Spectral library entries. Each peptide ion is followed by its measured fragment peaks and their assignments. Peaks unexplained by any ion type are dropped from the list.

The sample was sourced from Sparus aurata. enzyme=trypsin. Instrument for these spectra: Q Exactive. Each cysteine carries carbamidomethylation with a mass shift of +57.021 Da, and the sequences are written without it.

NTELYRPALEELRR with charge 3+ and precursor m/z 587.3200
<pre>
136.075: 29.8 = imm. Y
175.118: 93.2 = y1
188.102: 42.5 = a2
198.086: 14.6 = b2-H2O
199.070: 9.6 = b2-NH3
215.138: 46.1 = int EL-CO
216.096: 44.4 = b2
222.654: 41.3 = y3++
243.132: 16.5 = int EL
287.175: 26.6 = y4++
327.127: 10.9 = b3-H2O
345.138: 9.7 = b3
472.605: 12.0 = y11+++
472.940: 16.8 = y11+++ iso1
492.281: 25.7 = y8++
515.620: 11.0 = y12+++
549.301: 37.5 = y13+++
561.819: 10.0 = y9-NH3++
581.313: 35.0 = precursor-H2O+++
581.642: 100.0 = precursor-NH3+++
643.351: 31.8 = y10-NH3++
651.862: 25.2 = y10++
699.892: 41.1 = y11-NH3++
708.406: 32.6 = y11++
763.920: 15.4 = y12-H2O++
764.414: 44.4 = y12-NH3++
772.926: 53.0 = y12++
773.427: 57.6 = y12++ iso1
793.416: 10.2 = b13++
793.916: 13.6 = b13++ iso1
823.457: 13.9 = y13++
823.955: 16.3 = y13++ iso1
</pre>
Probability: 99%

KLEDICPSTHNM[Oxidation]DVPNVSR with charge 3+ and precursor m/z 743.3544
<pre>
175.118: 46.8 = y1
187.106: 12.8 = int VS
212.102: 24.1 = int PN
225.159: 17.3 = b2-NH3
239.112: 17.1 = int TH
242.185: 14.7 = b2
243.133: 15.3 = int LE
262.150: 15.8 = y2
358.159: 30.1 = int LED
486.255: 19.3 = b4
572.312: 100.0 = y5
592.774: 13.5 = y10++
599.337: 16.7 = b5
648.304: 14.8 = b11++
671.379: 70.2 = y6
703.342: 27.7 = y13-CH4SO++
722.017: 20.8 = precursor-CH4SO+++
722.352: 30.9 = precursor-CH4SO+++ iso1
726.330: 14.9 = y13-H2O++
735.336: 37.0 = y13++
735.843: 41.8 = y13++ iso1
737.676: 29.7 = precursor-NH3+++
759.368: 15.7 = b6
779.335: 15.9 = b13++
783.358: 17.5 = y14-CH4SO++
786.407: 28.6 = y7
806.846: 14.0 = y14-NH3++
815.351: 39.6 = y14++
869.442: 22.0 = y8-CH4SO
871.896: 14.9 = y15++
961.929: 14.5 = y17-CH4SO++
962.431: 23.6 = y17-CH4SO++ iso1
983.489: 34.3 = y9-CH4SO
984.931: 15.0 = y17-H2O++
985.425: 19.8 = y17-NH3++
993.928: 29.9 = y17++
1044.504: 15.6 = b9
1047.488: 18.6 = y9
1050.473: 17.2 = y18++
1469.674: 15.8 = y13
</pre>
Probability: 99%

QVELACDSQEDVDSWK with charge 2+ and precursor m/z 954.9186
<pre>
147.112: 40.8 = y1
159.091: 23.1 = imm. W
200.139: 100.0 = a2
210.123: 33.2 = b2-H2O
211.107: 57.3 = b2-NH3
228.134: 31.7 = b2
339.165: 53.7 = b3-H2O
340.150: 27.6 = b3-NH3
357.175: 67.6 = b3
420.223: 41.8 = y3
453.234: 20.3 = b4-NH3
535.252: 34.0 = y4
634.317: 36.3 = y5
749.342: 42.5 = y6
878.384: 35.3 = y7
1006.441: 27.0 = y8
1093.481: 29.1 = y9
1368.532: 69.3 = y11
1439.566: 71.8 = y12
1552.662: 36.9 = y13
</pre>
Probability: 99%

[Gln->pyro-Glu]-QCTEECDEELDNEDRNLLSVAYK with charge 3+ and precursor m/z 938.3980
<pre>
203.101: 19.9 = int TE-CO
213.085: 38.9 = int TE-H2O
231.096: 62.2 = int TE
241.080: 22.9 = int EE-H2O
244.073: 35.0 = a2
259.091: 40.7 = int EE
272.068: 73.8 = b2
276.063: 12.1 = int CD
310.174: 74.4 = y2
342.128: 18.0 = int TEE-H2O
355.104: 49.3 = b3-H2O
360.138: 33.5 = int TEE
373.115: 70.7 = b3
381.210: 63.2 = y3
387.095: 14.3 = int ECD-H2O
405.105: 15.5 = int ECD
480.280: 24.3 = y4
484.147: 54.7 = b4-H2O
502.158: 21.5 = b4
534.148: 18.1 = int EECD
567.310: 40.1 = y5
589.827: 19.1 = y10++
631.200: 15.5 = b5
680.395: 16.9 = y6
711.367: 42.6 = y12++
768.878: 37.6 = y13++
825.425: 41.0 = y14++
825.923: 58.9 = y14++ iso1
881.442: 16.3 = y15-NH3++
889.943: 34.5 = y15++
890.448: 50.6 = y15++ iso1
954.464: 45.6 = y16++
954.964: 59.2 = y16++ iso1
1003.470: 13.3 = y17-NH3++
1011.975: 48.1 = y17++
1063.623: 16.1 = y9
1083.484: 24.5 = y18-NH3++
1091.994: 100.0 = y18++
1147.509: 24.8 = y19-H2O++
1148.011: 44.4 = y19-NH3++
1156.517: 84.7 = y19++
1212.031: 12.3 = y20-H2O++
1271.558: 12.2 = y21++
1421.724: 15.2 = y12
</pre>
Probability: 99%